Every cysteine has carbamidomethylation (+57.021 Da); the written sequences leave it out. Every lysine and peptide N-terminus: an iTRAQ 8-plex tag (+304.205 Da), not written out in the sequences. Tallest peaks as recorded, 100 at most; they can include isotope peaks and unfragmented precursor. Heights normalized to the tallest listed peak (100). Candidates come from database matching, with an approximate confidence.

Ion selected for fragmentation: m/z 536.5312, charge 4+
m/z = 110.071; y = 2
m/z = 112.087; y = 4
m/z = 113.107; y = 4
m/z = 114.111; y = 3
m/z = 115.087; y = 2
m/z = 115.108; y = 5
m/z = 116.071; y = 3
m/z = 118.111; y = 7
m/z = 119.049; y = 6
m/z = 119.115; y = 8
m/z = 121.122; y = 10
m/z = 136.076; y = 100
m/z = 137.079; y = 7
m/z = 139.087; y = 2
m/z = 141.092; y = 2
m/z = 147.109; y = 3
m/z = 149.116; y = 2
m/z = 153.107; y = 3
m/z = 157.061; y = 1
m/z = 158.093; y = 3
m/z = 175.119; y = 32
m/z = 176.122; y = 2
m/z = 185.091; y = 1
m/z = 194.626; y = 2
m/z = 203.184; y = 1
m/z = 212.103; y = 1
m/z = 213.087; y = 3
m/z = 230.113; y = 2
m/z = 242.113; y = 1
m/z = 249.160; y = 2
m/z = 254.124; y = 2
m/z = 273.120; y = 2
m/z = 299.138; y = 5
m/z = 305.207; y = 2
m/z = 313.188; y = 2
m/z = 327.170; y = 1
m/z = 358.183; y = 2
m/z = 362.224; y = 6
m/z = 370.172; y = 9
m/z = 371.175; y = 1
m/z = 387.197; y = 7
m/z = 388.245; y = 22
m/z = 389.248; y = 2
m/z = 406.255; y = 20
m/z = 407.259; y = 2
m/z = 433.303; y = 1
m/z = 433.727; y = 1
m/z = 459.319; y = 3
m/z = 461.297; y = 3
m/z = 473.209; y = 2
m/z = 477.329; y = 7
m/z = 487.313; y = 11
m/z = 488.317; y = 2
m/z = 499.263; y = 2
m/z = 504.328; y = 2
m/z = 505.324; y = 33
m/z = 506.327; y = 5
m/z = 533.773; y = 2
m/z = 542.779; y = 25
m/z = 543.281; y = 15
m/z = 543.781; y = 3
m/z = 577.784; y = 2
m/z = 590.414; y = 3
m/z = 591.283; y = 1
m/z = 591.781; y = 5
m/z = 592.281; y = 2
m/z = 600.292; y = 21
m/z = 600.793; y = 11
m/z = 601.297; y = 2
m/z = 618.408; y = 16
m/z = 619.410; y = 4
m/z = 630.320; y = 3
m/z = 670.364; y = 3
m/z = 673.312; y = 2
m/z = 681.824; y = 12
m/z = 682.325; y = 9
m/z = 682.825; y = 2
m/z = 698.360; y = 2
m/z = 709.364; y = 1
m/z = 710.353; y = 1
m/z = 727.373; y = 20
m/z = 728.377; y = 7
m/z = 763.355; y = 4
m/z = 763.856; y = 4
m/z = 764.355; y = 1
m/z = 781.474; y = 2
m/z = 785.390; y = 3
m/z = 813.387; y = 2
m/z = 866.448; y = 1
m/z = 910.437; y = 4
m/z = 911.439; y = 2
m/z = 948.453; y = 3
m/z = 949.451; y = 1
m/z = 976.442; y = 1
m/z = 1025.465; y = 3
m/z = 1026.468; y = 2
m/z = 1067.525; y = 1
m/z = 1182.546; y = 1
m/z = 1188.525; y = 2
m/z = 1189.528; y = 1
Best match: TVIYYN(+0.98)SNRPSGVPDR, 99%
Chemical formula: C87[13C]7H147N26[15N]O30; Theoretical neutral mass: 2142.1012 Da; Explained intensity: 80%; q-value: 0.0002; Species: Capra hircus; Precursor neutral mass: 2142.096 Da; Residues whose order the peaks leave open: N8-R9, S11-V13, P14-D15
Identified fragments: immonium Y at 136.076 | b(2) at 505.324 | y(1) at 175.119 | y(10)^2+ at 542.779 | y(11)^2+ at 600.292 | b(1) at 406.255 | y(7) at 727.373 | b(3) at 618.408 | y(10)^2+ isotope at 543.281 | y(12)^2+ at 681.824 | y(11)^2+ isotope at 600.793 | b(2)-H2O at 487.313 | tag reporter at 121.122 | y(12)^2+ isotope at 682.325 | y(3)-NH3 at 370.172 | tag reporter at 119.115 | immonium Y isotope at 137.079 | tag reporter at 118.111 | y(3) at 387.197 | a(2) at 477.329 | y(7) isotope at 728.377 | tag reporter at 115.108 | b(2) isotope at 506.327 | y(11)-NH3^2+ at 591.781 | immonium R-NH3 at 112.087 | y(13)^2+ at 763.355 | tag reporter at 113.107 | b(3) isotope at 619.410 | y(13)^2+ isotope at 763.856 | tag reporter at 114.111 | a(3) at 590.414 | y(1)-NH3 at 158.093 | y(6) at 630.320 | y(10)^2+ 2nd isotope at 543.781 | int PD at 213.087 | y(11)-NH3^2+ isotope at 592.281 | y(11)^2+ 2nd isotope at 601.297 | y(12)^2+ 2nd isotope at 682.825 | int SNR at 358.183 | b(4) at 781.474 | y(2)-NH3 at 273.120 | b(1) isotope at 407.259 | int N(+0.98)SNR at 473.209 | y(1) isotope at 176.122 | b(2)-H2O isotope at 488.317 | y(10)-H2O^2+ at 533.773 | y(12)-NH3^2+ at 673.312 | y(9)^2+ at 499.263 | y(7)-H2O at 709.364 | int PS at 185.091 | y(10)-NH3 at 1067.525 | y(11)-H2O^2+ at 591.283 | y(3)-NH3 isotope at 371.175 | y(13)^2+ 2nd isotope at 764.355 | y(7)-NH3 at 710.353 | int PSG at 242.113 | y(8)-NH3 at 866.448 | y(8)-NH3^2+ at 433.727 | y(11)-NH3 at 1182.546

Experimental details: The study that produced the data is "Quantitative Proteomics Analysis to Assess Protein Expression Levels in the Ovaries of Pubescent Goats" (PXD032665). Material from Capra hircus was analysed. The study compares ovarian protein abundance between prepubertal and pubertal goats of an indigenous breed to find proteins linked to puberty onset. Left ovaries from three prepubertal and three pubertal goats were labelled with iTRAQ, pooled and analysed together by LC-MS/MS. Conditions of this sample: strain: Anhui white goat; material: ovary; itraq mix: prepubertal and pubertal ovaries. The protease used was trypsin. Instrument for these spectra: Q Exactive HF.